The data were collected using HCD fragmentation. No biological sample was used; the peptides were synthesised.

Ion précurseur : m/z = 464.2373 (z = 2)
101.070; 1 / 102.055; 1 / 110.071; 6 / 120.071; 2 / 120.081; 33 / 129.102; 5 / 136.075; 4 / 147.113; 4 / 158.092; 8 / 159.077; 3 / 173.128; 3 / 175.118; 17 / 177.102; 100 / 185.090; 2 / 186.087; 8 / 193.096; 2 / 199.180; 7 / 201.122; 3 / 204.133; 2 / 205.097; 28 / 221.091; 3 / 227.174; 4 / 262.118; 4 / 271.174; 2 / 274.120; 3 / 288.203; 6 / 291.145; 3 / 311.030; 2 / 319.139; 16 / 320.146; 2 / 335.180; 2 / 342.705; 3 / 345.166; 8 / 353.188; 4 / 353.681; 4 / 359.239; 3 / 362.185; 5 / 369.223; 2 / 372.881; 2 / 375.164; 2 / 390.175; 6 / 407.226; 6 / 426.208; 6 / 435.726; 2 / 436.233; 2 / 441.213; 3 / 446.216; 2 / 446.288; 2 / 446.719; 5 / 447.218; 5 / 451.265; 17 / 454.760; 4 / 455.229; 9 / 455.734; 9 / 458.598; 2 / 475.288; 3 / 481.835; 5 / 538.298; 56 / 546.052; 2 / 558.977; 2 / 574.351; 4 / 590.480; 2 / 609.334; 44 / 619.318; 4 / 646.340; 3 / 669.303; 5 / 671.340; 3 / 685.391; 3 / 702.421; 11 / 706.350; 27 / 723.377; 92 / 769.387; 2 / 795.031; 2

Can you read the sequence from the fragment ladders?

Given a precursor m/z of 464.2373 and a charge of 2+, the neutral mass equals 926.460 Da.

y series, C-terminal residue first, counted from water plus a proton (19.018):
y1 175.118: +156.100 = R
y2 288.203: +113.085 = L/I
y3 451.265: +163.062 = Y
y4 538.298: +87.033 = S
y5 609.334: +71.036 = A
y6 723.377: +114.043 = N
MH+ minus the last y ion: 204.09 = possibly F + G

For the b series, read from the N-terminus and start from a proton (1.007):
b2 205.097: +204.090 = possibly F + G
b3 319.139: +114.042 = N
b4 390.175: +71.036 = A

Sequence with mass gaps: [204.090 Da]NASYLR. I and L are not distinguished.

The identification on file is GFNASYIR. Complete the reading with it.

- GF: calculated 204.090, observed 204.090
The peptide's calculated mass is 926.461 Da.

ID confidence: 99%
Matched peaks:
- 120.081: imm F
- 136.075: imm Y
- 158.092: y1-NH3
- 159.077: int AS
- 175.118: y1
- 177.102: a2
- 186.087: int NA
- 205.097: b2
- 262.118: int FN
- 271.174: y2-NH3
- 288.203: y2
- 291.145: a3
- 319.139: b3
- 353.188: y6-H2O++
- 353.681: y6-NH3++
- 390.175: b4
- 435.726: y7++
- 451.265: y3
- 455.229: p-H2O++
- 455.734: p-H2O++ isotope
- 538.298: y4
- 609.334: y5
- 706.350: y6-NH3
- 723.377: y6